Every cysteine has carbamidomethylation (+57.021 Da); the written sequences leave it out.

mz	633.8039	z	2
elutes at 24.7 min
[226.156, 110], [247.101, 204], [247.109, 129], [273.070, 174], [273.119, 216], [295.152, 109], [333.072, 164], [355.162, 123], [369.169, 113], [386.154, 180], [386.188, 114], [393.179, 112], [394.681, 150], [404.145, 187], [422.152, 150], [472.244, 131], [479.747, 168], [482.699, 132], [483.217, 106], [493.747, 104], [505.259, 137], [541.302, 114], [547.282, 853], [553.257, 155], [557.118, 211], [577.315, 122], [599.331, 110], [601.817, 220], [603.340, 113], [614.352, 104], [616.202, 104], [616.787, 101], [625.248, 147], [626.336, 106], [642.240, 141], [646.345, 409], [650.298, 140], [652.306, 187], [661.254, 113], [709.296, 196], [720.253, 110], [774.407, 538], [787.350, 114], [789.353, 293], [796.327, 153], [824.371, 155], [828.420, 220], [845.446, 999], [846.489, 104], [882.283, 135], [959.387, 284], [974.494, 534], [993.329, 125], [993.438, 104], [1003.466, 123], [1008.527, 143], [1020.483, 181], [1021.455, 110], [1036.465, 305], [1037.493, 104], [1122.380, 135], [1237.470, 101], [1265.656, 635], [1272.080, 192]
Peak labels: 547.282 [y5], 646.345 [y6], 774.407 [y7], 845.446 [y8], 974.494 [y9], 422.152 [b3], 472.244 [y4-H2O], 828.420 [y8-NH3], 404.145 [b3-H2O]
Suggested sequence: EYEAQVGSEVR
P(correct): 99%
PTMs: none; Theoretical neutral mass: 1265.5888 Da; Error: +3.5 ppm; Share of listed intensity explained: 32%; Backbone bonds with an ion: 5 of 10; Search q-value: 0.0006; Observed mass: 1265.593 Da; Order taken from the database: E1-Y2, G7-R11

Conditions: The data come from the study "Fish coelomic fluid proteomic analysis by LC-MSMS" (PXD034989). The study characterises the proteome of rainbow trout coelomic fluid and looks for proteins that explain why salmonid eggs stay viable after ovulation. Coelomic fluid from three salmonid species was compared with ovarian fluid from non-salmonid fishes. Rainbow trout coelomic fluid was also fractionated by gel filtration and anion exchange, and the fractions that preserved egg viability were analysed. Cleavage enzyme: trypsin. Instrument used: timsTOF Pro.